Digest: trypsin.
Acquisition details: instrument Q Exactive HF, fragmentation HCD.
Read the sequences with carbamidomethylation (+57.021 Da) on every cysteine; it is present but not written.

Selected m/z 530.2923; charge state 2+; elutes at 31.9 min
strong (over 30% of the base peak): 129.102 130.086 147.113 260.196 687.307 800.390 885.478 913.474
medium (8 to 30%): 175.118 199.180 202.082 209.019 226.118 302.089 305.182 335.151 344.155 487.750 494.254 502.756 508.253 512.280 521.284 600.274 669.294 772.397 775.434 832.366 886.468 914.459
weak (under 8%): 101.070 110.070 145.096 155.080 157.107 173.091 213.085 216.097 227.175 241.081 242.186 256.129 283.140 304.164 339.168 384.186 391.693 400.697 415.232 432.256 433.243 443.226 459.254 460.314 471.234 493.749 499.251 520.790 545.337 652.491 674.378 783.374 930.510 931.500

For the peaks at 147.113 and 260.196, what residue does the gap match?
The separation is 113.083, consistent with leucine or isoleucine (L/I) at residue mass 113.084.

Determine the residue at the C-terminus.
Lysine (K)

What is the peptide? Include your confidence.
1. RGEQESLIK	0.99

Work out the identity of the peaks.
147.113 [y1], 260.196 [y2], 460.314 [y4], 471.234 [b4], 600.274 [b5], 687.307 [b6], 344.155 [b6++], 800.390 [b7], 400.697 [b7++], 913.474 [b8], 129.102 [y1-H2O], 130.086 [y1-NH3], 242.186 [y2-H2O], 885.478 [y8-H2O], 669.294 [b6-H2O], 335.151 [b6-H2O++], 783.374 [b7-NH3], 391.693 [b7-H2O++], 772.397 [a7], 521.284 [precursor-H2O++], 199.180 [internal LI-CO], 227.175 [internal LI], 101.070 [immonium Q]

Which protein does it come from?
Cyclic-di-AMP phosphodiesterase (BSQ49_00060, A0A3Q8CJC5, Liquorilactobacillus hordei), residues 85 to 93.

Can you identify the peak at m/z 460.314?
The ion y4 gives the peak at m/z 460.314; it corresponds to the last 4 residues (SLIK), charge 1+.

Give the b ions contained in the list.
b4, b5, b6, b7 and b8.

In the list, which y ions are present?
y1, y2 and y4.